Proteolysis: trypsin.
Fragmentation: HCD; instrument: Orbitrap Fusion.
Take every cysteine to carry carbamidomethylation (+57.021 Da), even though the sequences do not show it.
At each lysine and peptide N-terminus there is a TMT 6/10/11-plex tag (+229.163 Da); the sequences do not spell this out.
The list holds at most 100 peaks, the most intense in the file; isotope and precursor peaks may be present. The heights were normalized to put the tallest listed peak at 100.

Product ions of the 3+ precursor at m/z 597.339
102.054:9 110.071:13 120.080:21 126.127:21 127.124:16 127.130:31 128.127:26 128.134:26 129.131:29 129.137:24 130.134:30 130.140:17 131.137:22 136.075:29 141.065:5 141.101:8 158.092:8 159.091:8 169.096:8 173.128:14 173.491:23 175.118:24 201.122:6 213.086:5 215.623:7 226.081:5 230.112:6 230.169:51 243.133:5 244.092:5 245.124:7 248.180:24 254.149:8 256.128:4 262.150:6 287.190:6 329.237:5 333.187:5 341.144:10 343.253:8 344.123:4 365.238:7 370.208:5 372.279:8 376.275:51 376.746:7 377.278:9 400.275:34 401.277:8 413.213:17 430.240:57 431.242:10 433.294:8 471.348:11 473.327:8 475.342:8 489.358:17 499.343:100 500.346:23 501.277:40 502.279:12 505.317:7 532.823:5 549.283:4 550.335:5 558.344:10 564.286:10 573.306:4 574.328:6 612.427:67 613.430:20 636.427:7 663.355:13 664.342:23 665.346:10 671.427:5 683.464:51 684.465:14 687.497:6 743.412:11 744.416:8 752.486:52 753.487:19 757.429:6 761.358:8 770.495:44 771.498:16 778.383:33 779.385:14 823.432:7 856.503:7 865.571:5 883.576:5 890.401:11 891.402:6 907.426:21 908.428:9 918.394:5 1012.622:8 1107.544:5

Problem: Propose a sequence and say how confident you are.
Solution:
- GLVIASLENYAPASR, probability 99%

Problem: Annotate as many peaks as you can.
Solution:
- 102.054: E immonium
- 126.127: reporter ion
- 127.124: reporter ion
- 127.130: reporter ion
- 128.127: reporter ion
- 128.134: reporter ion
- 129.131: reporter ion
- 129.137: reporter ion
- 130.134: reporter ion
- 130.140: reporter ion
- 131.137: reporter ion
- 136.075: Y immonium
- 141.101: internal-AP-28
- 158.092: y1-17
- 169.096: internal-AP
- 173.128: internal-SL-28
- 175.118: y1
- 201.122: internal-SL
- 215.623: y4(2+)
- 226.081: internal-EN-18
- 230.169: tag ion
- 243.133: internal-LE
- 244.092: internal-EN
- 245.124: y2-17
- 256.128: internal-PAS
- 262.150: y2
- 287.190: b1
- 333.187: y3
- 372.279: a2
- 400.275: b2
- 401.277: b2 13C
- 413.213: y4-17
- 430.240: y4
- 431.242: y4 13C
- 471.348: a3
- 499.343: b3
- 500.346: b3 13C
- 501.277: y5
- 502.279: y5 13C
- 612.427: b4
- 613.430: b4 13C
- 664.342: y6
- 665.346: y6 13C
- 683.464: b5
- 684.465: b5 13C
- 743.412: y14-18(2+)
- 752.486: b6-18
- 753.487: b6-18 13C
- 761.358: y7-17
- 770.495: b6
- 771.498: b6 13C
- 778.383: y7
- 779.385: y7 13C
- 865.571: b7-18
- 883.576: b7
- 890.401: y8-17
- 891.402: y8-17 13C
- 907.426: y8
- 908.428: y8 13C
- 1012.622: b8
- 1107.544: y10

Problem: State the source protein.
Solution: Cytochrome b-c1 complex subunit 2, mitochondrial (A0A480ZC83), residues 49 to 63; it is shared, with other genes numbering 6.